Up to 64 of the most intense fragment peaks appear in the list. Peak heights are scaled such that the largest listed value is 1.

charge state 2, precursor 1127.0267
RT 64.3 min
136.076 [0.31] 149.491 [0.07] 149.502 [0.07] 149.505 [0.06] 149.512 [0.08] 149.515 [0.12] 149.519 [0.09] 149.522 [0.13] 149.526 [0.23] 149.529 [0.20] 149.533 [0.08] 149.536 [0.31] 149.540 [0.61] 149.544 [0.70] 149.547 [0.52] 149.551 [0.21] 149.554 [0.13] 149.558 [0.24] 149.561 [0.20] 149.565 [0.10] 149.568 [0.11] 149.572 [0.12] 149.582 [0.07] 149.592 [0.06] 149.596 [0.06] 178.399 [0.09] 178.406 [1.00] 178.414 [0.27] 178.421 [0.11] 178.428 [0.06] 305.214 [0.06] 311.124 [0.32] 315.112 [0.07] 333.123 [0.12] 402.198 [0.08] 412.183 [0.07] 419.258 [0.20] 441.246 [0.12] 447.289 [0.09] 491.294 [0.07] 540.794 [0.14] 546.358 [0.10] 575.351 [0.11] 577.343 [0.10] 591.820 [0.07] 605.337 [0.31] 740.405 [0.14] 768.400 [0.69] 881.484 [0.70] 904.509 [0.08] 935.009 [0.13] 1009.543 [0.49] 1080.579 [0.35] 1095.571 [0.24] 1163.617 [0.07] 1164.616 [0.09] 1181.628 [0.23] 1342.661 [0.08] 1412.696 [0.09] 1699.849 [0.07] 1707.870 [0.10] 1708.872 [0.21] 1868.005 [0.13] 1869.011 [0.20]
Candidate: [+304.2071]-NWYIQATC[+57.0215]ATSGDGLYE - almost certain
Elemental formula: C93[13C]7H146N22[15N]2O33S; Precursor error: +0.4 ppm; Stretches of unproven order: C8-A9, T10-L15, Y16-E17
Peak annotations:
136.076 [0.31][imm Y] 149.491 [0.07][?] 149.502 [0.07][?] 149.505 [0.06][?] 149.512 [0.08][?] 149.515 [0.12][?] 149.519 [0.09][?] 149.522 [0.13][?] 149.526 [0.23][?] 149.529 [0.20][?] 149.533 [0.08][?] 149.536 [0.31][?] 149.540 [0.61][?] 149.544 [0.70][?] 149.547 [0.52][?] 149.551 [0.21][?] 149.554 [0.13][?] 149.558 [0.24][?] 149.561 [0.20][?] 149.565 [0.10][?] 149.568 [0.11][?] 149.572 [0.12][?] 149.582 [0.07][?] 149.592 [0.06][?] 149.596 [0.06][?] 178.399 [0.09][?] 178.406 [1.00][?] 178.414 [0.27][?] 178.421 [0.11][?] 178.428 [0.06][?] 305.214 [0.06][whole tag] 311.124 [0.32][y2] 315.112 [0.07][internal ATC[+57.0215]-H2O] 333.123 [0.12][internal ATC[+57.0215]] 402.198 [0.08][?] 412.183 [0.07][?] 419.258 [0.20][b1] 441.246 [0.12][?] 447.289 [0.09][?] 491.294 [0.07][?] 540.794 [0.14][?] 546.358 [0.10][?] 575.351 [0.11][?] 577.343 [0.10][a2] 591.820 [0.07][?] 605.337 [0.31][b2] 740.405 [0.14][a3] 768.400 [0.69][b3] 881.484 [0.70][b4] 904.509 [0.08][?] 935.009 [0.13][?] 1009.543 [0.49][b5] 1080.579 [0.35][b6] 1095.571 [0.24][?] 1163.617 [0.07][b7-H2O] 1164.616 [0.09][b7-H2O isotope] 1181.628 [0.23][b7] 1342.661 [0.08][?] 1412.696 [0.09][b9] 1699.849 [0.07][?] 1707.870 [0.10][?] 1708.872 [0.21][?] 1868.005 [0.13][?] 1869.011 [0.20][?]

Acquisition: Source organism: Homo sapiens. Recorded for this sample: strain: HCT116; material: cell lysate; extract: soluble fraction after 48-58 °C heat gradient; multiplexed treatments: water control, O-acetyl-ADP-ribose, ADP-ribose, nicotinamide, NAD, AMP (1 mM each). For digestion, trypsin was used. Instrument and fragmentation method: Orbitrap Fusion Lumos, HCD.